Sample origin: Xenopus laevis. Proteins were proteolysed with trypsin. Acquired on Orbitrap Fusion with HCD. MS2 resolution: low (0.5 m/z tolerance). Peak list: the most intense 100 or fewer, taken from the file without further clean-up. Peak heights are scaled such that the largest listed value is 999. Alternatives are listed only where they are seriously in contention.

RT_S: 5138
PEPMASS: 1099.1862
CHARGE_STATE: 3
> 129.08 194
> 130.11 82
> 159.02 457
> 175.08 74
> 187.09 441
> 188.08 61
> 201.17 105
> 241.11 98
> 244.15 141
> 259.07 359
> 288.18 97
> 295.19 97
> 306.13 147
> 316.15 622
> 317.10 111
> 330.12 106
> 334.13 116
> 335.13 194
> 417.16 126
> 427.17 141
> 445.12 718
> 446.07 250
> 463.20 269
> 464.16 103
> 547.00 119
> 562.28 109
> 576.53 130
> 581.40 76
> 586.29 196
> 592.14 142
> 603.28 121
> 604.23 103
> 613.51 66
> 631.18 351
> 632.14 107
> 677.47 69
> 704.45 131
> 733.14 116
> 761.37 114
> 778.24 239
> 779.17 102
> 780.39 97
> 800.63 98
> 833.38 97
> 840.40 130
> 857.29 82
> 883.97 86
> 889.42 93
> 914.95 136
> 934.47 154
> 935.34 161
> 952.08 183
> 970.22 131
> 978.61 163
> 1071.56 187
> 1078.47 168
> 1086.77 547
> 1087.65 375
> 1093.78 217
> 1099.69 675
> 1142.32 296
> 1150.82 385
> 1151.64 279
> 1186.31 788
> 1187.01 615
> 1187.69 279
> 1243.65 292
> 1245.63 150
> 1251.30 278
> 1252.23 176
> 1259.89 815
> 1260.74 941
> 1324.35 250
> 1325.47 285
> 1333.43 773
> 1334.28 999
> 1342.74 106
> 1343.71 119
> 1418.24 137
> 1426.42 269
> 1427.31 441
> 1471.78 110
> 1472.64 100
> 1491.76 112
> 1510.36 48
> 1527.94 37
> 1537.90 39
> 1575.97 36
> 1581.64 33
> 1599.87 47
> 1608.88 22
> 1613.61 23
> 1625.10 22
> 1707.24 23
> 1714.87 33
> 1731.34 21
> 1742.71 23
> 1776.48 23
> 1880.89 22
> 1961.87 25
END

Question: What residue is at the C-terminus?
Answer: Lysine [K].

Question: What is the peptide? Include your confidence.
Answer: DAEEWFFAQSEELNKEVATHTEQIQTSK 0.99

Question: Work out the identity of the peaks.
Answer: 335.13 [y3] | 463.20 [y4] | 704.45 [y6] | 833.38 [y7] | 934.47 [y8] | 1071.56 [y9] | 1243.65 [y11] | 1342.74 [y12] | 1471.78 [y13] | 1599.87 [y14] | 800.63 [y14(2+)] | 857.29 [y15(2+)] | 978.61 [y17(2+)] | 1086.77 [y19(2+)] | 1150.82 [y20(2+)] | 1186.31 [y21(2+)] | 1259.89 [y22(2+)] | 1333.43 [y23(2+)] | 889.42 [y23(3+)] | 1426.42 [y24(2+)] | 187.09 [b2] | 316.15 [b3] | 445.12 [b4] | 631.18 [b5] | 778.24 [b6] | 129.08 [y1-H2O] | 1324.35 [y23-H2O(2+)] | 427.17 [b4-H2O] | 288.18 [a3] | 603.28 [a5] | 417.16 [a4 or y7(2+)] | 446.07 [b4+i] | 464.16 [y4+i] | 632.14 [b5+i] | 779.17 [b6+i] | 1472.64 [y13+i]

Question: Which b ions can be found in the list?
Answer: b2, b3, b4, b5 and b6.